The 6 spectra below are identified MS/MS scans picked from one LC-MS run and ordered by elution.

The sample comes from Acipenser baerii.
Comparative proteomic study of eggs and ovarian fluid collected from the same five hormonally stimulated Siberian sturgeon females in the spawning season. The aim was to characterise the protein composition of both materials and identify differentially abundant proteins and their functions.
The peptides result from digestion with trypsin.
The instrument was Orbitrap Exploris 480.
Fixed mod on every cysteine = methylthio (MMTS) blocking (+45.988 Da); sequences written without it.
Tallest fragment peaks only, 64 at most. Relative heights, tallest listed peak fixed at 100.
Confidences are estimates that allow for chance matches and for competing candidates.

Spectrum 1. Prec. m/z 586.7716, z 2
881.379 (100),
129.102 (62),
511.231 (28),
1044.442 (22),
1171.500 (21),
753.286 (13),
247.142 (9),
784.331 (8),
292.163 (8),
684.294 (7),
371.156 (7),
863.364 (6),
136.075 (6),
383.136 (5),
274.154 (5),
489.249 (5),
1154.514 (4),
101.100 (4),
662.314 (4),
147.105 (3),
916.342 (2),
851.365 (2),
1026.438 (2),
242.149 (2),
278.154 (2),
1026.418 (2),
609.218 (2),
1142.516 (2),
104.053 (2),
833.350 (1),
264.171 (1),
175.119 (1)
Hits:
* KYPSADPNMK with a sodium ion in place of a proton (+21.982 Da) (unlocalised) (90%)
Measured neutral mass: 1171.529 Da
What each peak is:
881.379 (100) = y8,
129.102 (62) = y1-H2O,
511.231 (28) = unknown,
1044.442 (22) = y9,
1171.500 (21) = unknown,
753.286 (13) = unknown,
247.142 (9) = unknown,
784.331 (8) = y7,
292.163 (8) = b2,
684.294 (7) = b6,
371.156 (7) = unknown,
863.364 (6) = y8-H2O,
136.075 (6) = immonium Y,
383.136 (5) = unknown,
274.154 (5) = b2-H2O,
489.249 (5) = y4,
1154.514 (4) = unknown,
101.100 (4) = unknown,
662.314 (4) = unknown,
147.105 (3) = unknown,
916.342 (2) = unknown,
851.365 (2) = unknown,
1026.438 (2) = b9,
242.149 (2) = unknown,
278.154 (2) = y2,
1026.418 (2) = unknown,
609.218 (2) = unknown,
1142.516 (2) = unknown,
104.053 (2) = immonium M,
833.350 (1) = unknown,
264.171 (1) = a2,
175.119 (1) = unknown

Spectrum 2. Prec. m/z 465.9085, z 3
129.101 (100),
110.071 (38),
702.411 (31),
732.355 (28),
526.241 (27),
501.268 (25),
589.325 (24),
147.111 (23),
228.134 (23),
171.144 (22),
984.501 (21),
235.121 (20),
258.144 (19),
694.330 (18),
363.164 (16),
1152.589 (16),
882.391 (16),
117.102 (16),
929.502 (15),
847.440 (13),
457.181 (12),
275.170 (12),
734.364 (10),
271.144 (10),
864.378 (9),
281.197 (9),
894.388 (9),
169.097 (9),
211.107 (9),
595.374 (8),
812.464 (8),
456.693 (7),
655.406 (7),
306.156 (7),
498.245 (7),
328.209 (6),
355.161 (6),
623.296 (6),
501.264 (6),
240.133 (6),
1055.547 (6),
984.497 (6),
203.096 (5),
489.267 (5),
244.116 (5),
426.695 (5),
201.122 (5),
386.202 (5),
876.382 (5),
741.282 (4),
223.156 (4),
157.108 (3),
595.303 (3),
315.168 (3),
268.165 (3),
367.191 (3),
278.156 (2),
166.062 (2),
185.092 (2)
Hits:
* PHQYPALSPEQK isolated at M+1 (99%)
Cleavages seen: 7 of 11
Measured neutral mass: 1394.704 Da (M+1 peak)
Order not shown by the fragments: P1-H2, Q3-Y4, L7-S8, P9-E10
What each peak is:
129.101 (100) = y1-H2O,
110.071 (38) = immonium H,
702.411 (31) = unknown,
732.355 (28) = unknown,
526.241 (27) = b4,
501.268 (25) = y4,
589.325 (24) = unknown,
147.111 (23) = y1,
228.134 (23) = unknown,
171.144 (22) = unknown,
984.501 (21) = unknown,
235.121 (20) = b2,
258.144 (19) = y2-NH3,
694.330 (18) = b6,
363.164 (16) = unknown,
1152.589 (16) = unknown,
882.391 (16) = unknown,
117.102 (16) = unknown,
929.502 (15) = unknown,
847.440 (13) = unknown,
457.181 (12) = unknown,
275.170 (12) = y2,
734.364 (10) = unknown,
271.144 (10) = unknown,
864.378 (9) = unknown,
281.197 (9) = unknown,
894.388 (9) = unknown,
169.097 (9) = unknown,
211.107 (9) = unknown,
595.374 (8) = unknown,
812.464 (8) = unknown,
456.693 (7) = unknown,
655.406 (7) = unknown,
306.156 (7) = unknown,
498.245 (7) = a4,
328.209 (6) = unknown,
355.161 (6) = int(PEQ),
623.296 (6) = b5,
501.264 (6) = unknown,
240.133 (6) = unknown,
1055.547 (6) = unknown,
984.497 (6) = unknown,
203.096 (5) = unknown,
489.267 (5) = unknown,
244.116 (5) = unknown,
426.695 (5) = unknown,
201.122 (5) = unknown,
386.202 (5) = y3-H2O,
876.382 (5) = unknown,
741.282 (4) = unknown,
223.156 (4) = unknown,
157.108 (3) = unknown,
595.303 (3) = a5,
315.168 (3) = unknown,
268.165 (3) = unknown,
367.191 (3) = unknown,
278.156 (2) = unknown,
166.062 (2) = unknown,
185.092 (2) = unknown

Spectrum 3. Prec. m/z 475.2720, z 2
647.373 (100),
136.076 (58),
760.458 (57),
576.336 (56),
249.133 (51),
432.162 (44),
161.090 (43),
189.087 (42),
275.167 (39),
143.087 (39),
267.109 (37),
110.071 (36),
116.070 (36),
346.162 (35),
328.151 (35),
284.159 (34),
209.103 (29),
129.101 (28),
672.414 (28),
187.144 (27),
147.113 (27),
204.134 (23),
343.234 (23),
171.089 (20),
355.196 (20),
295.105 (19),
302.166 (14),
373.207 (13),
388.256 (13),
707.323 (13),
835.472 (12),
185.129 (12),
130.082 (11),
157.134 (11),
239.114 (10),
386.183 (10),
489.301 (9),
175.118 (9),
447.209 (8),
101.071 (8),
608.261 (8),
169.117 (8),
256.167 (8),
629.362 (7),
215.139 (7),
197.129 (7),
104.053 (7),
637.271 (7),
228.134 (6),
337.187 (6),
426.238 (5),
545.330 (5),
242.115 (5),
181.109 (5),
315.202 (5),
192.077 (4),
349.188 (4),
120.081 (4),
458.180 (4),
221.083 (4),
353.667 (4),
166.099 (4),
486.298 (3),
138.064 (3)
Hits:
* STLASTIAGK isolated at M+1 (99%)
Cleavages seen: 8 of 9
Measured neutral mass: 948.529 Da (M+1 peak)
Order not shown by the fragments: S1-T2
What each peak is:
647.373 (100) = y7,
136.076 (58) = unknown,
760.458 (57) = y8,
576.336 (56) = y6,
249.133 (51) = unknown,
432.162 (44) = unknown,
161.090 (43) = a2,
189.087 (42) = b2,
275.167 (39) = y3,
143.087 (39) = unknown,
267.109 (37) = unknown,
110.071 (36) = unknown,
116.070 (36) = unknown,
346.162 (35) = unknown,
328.151 (35) = unknown,
284.159 (34) = b3-H2O,
209.103 (29) = unknown,
129.101 (28) = y1-H2O,
672.414 (28) = unknown,
187.144 (27) = unknown,
147.113 (27) = y1,
204.134 (23) = y2,
343.234 (23) = unknown,
171.089 (20) = unknown,
355.196 (20) = b4-H2O,
295.105 (19) = unknown,
302.166 (14) = b3,
373.207 (13) = b4,
388.256 (13) = y4,
707.323 (13) = unknown,
835.472 (12) = unknown,
185.129 (12) = unknown,
130.082 (11) = unknown,
157.134 (11) = unknown,
239.114 (10) = unknown,
386.183 (10) = unknown,
489.301 (9) = y5,
175.118 (9) = unknown,
447.209 (8) = unknown,
101.071 (8) = unknown,
608.261 (8) = unknown,
169.117 (8) = unknown,
256.167 (8) = unknown,
629.362 (7) = y7-H2O,
215.139 (7) = unknown,
197.129 (7) = unknown,
104.053 (7) = unknown,
637.271 (7) = unknown,
228.134 (6) = unknown,
337.187 (6) = unknown,
426.238 (5) = unknown,
545.330 (5) = unknown,
242.115 (5) = unknown,
181.109 (5) = unknown,
315.202 (5) = unknown,
192.077 (4) = unknown,
349.188 (4) = unknown,
120.081 (4) = unknown,
458.180 (4) = unknown,
221.083 (4) = unknown,
353.667 (4) = unknown,
166.099 (4) = unknown,
486.298 (3) = unknown,
138.064 (3) = unknown

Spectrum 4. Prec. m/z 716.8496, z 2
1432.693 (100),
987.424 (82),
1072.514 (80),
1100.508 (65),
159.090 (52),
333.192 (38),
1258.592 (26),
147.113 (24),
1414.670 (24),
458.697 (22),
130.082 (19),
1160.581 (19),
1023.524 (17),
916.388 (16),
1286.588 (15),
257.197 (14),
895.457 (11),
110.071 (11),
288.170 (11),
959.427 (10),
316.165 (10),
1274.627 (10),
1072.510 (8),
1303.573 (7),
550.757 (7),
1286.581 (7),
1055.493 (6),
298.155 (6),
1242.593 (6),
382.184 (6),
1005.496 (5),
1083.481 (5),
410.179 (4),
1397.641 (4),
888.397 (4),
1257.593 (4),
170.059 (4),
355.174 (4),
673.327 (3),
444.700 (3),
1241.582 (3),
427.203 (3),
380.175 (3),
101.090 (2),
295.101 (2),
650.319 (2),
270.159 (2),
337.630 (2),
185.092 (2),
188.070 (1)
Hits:
* SANHQNIEAIWK, carrying a sodium ion in place of a proton (+21.982 Da) at an undetermined site (90%)
Measured neutral mass: 1431.685 Da
What each peak is:
1432.693 (100) = precursor,
987.424 (82) = b9,
1072.514 (80) = a10,
1100.508 (65) = b10,
159.090 (52) = immonium W,
333.192 (38) = y2,
1258.592 (26) = a11,
147.113 (24) = y1,
1414.670 (24) = unknown,
458.697 (22) = b8²⁺,
130.082 (19) = unknown,
1160.581 (19) = y9,
1023.524 (17) = y8,
916.388 (16) = b8,
1286.588 (15) = b11,
257.197 (14) = unknown,
895.457 (11) = y7,
110.071 (11) = immonium H,
288.170 (11) = unknown,
959.427 (10) = a9,
316.165 (10) = y2-NH3,
1274.627 (10) = y10,
1072.510 (8) = unknown,
1303.573 (7) = unknown,
550.757 (7) = b10²⁺,
1286.581 (7) = unknown,
1055.493 (6) = unknown,
298.155 (6) = unknown,
1242.593 (6) = unknown,
382.184 (6) = a4,
1005.496 (5) = unknown,
1083.481 (5) = b10-NH3,
410.179 (4) = b4,
1397.641 (4) = unknown,
888.397 (4) = a8,
1257.593 (4) = y10-NH3,
170.059 (4) = unknown,
355.174 (4) = unknown,
673.327 (3) = y11²⁺,
444.700 (3) = unknown,
1241.582 (3) = unknown,
427.203 (3) = unknown,
380.175 (3) = unknown,
101.090 (2) = unknown,
295.101 (2) = unknown,
650.319 (2) = unknown,
270.159 (2) = unknown,
337.630 (2) = unknown,
185.092 (2) = unknown,
188.070 (1) = unknown

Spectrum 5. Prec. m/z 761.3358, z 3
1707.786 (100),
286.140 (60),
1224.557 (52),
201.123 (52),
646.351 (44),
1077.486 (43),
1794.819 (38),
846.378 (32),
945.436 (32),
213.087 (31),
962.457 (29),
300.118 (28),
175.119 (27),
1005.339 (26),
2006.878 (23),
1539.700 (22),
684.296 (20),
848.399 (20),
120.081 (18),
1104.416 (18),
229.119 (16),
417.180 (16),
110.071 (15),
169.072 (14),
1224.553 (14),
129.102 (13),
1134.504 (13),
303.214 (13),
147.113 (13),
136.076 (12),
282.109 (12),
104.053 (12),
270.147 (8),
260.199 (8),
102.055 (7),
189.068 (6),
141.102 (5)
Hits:
* EGSPDSPATDVFDNTEEGEKR isolated at M+2 (99%)
Cleavages seen: 9 of 20
Measured neutral mass: 2280.986 Da (M+2 peak)
Order not shown by the fragments: E1-S3, P4-D5, P7-A8, T9-V11, N14-E19
What each peak is:
1707.786 (100) = y15,
286.140 (60) = unknown,
1224.557 (52) = unknown,
201.123 (52) = unknown,
646.351 (44) = unknown,
1077.486 (43) = y9,
1794.819 (38) = y16,
846.378 (32) = unknown,
945.436 (32) = y8-NH3,
213.087 (31) = int(PD),
962.457 (29) = y8,
300.118 (28) = int(SPD),
175.119 (27) = y1,
1005.339 (26) = unknown,
2006.878 (23) = y18,
1539.700 (22) = y13,
684.296 (20) = unknown,
848.399 (20) = unknown,
120.081 (18) = immonium F,
1104.416 (18) = unknown,
229.119 (16) = unknown,
417.180 (16) = unknown,
110.071 (15) = unknown,
169.072 (14) = unknown,
1224.553 (14) = y10,
129.102 (13) = unknown,
1134.504 (13) = unknown,
303.214 (13) = y2,
147.113 (13) = unknown,
136.076 (12) = unknown,
282.109 (12) = int(SPD-H2O),
104.053 (12) = unknown,
270.147 (8) = int(PAT),
260.199 (8) = unknown,
102.055 (7) = a1,
189.068 (6) = unknown,
141.102 (5) = unknown

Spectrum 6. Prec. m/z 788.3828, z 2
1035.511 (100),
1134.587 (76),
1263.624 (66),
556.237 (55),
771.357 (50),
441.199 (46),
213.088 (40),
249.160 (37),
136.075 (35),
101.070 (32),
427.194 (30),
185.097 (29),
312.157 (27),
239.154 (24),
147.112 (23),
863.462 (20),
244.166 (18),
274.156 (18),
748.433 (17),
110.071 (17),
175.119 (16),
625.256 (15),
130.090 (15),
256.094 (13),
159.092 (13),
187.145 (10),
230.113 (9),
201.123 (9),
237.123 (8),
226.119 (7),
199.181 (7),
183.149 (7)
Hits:
* DPVEVGDDVVFEVR isolated at M+1 (90%)
Cleavages seen: 7 of 13
Measured neutral mass: 1574.751 Da (M+1 peak)
Order not shown by the fragments: D1-P2, G6-D7, V9-V13
What each peak is:
1035.511 (100) = y9,
1134.587 (76) = y10,
1263.624 (66) = y11,
556.237 (55) = unknown,
771.357 (50) = unknown,
441.199 (46) = b4,
213.088 (40) = b2,
249.160 (37) = unknown,
136.075 (35) = unknown,
101.070 (32) = unknown,
427.194 (30) = unknown,
185.097 (29) = unknown,
312.157 (27) = b3,
239.154 (24) = unknown,
147.112 (23) = unknown,
863.462 (20) = y7,
244.166 (18) = unknown,
274.156 (18) = unknown,
748.433 (17) = y6,
110.071 (17) = unknown,
175.119 (16) = y1,
625.256 (15) = unknown,
130.090 (15) = unknown,
256.094 (13) = unknown,
159.092 (13) = unknown,
187.145 (10) = unknown,
230.113 (9) = unknown,
201.123 (9) = unknown,
237.123 (8) = unknown,
226.119 (7) = unknown,
199.181 (7) = unknown,
183.149 (7) = unknown